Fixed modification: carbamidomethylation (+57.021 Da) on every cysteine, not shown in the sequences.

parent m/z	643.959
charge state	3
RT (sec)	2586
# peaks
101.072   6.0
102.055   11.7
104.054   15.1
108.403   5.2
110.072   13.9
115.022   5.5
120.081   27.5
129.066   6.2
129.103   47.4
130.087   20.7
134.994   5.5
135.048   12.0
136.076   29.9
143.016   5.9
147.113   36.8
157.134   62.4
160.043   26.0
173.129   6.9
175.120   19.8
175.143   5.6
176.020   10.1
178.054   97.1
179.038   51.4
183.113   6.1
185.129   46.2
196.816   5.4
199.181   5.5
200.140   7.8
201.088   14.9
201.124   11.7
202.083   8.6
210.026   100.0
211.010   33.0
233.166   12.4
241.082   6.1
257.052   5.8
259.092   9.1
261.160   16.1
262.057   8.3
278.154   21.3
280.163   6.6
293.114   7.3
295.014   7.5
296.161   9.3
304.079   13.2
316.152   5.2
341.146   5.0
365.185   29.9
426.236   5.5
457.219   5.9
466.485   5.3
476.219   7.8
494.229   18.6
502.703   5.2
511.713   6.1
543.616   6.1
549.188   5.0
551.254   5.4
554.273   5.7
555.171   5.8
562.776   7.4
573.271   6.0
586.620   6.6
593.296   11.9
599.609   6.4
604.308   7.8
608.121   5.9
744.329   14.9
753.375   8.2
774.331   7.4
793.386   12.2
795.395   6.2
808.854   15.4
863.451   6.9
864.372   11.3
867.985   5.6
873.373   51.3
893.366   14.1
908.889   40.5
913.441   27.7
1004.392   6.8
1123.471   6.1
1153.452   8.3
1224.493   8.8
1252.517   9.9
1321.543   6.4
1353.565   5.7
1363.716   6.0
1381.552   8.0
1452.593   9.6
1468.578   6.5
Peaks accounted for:
- 147.113: y1
- 278.154: y2
- 365.185: y3
- 494.229: y4
- 593.296: y5
- 744.329: y12++
- 808.854: y13++
- 873.373: y14++
- 908.889: y15++
- 185.129: b2
- 129.103: y1-H2O
- 130.087: y1-NH3
- 476.219: y4-H2O
- 864.372: y14-H2O++
- 296.161: b3-H2O
- 157.134: a2
- 316.152: VES internal
- 102.055: Imm-E
- 104.054: Imm-M
- 136.076: Imm-Y
Ranking:
1. LAEQ[Deamidated]AERYDEMVESMK (confidence 99%)
Calculated mass: 1928.8496 Da
Bonds covered: 9 of 15
Protein's organism: Homo sapiens
Precursor neutral mass: 1928.855 Da
Order not fixed by the main ion series: A5-M11

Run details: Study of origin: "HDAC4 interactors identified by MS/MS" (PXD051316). The material is from Homo sapiens. Lysates of SK-LMS-1 cells expressing HDAC4-GFP pulled down with GFP-Trap magnetic agarose, eluted in Laemmli buffer, SDS-PAGE, in-gel trypsin digestion, nano UHPLC-MS/MS Top20 DDA, MaxQuant search. Experimental condition: strain: SK-LMS-1; material: cell lysate; genotype: HDAC4-GFP expression; treatment: HDAC4-GFP pull-down (GFP-Trap beads); extract: immunoprecipitate, in-gel trypsin digest; method: nano LC-MS/MS, Top20 data-dependent acquisition. Digestion: trypsin. Frag. method: HCD.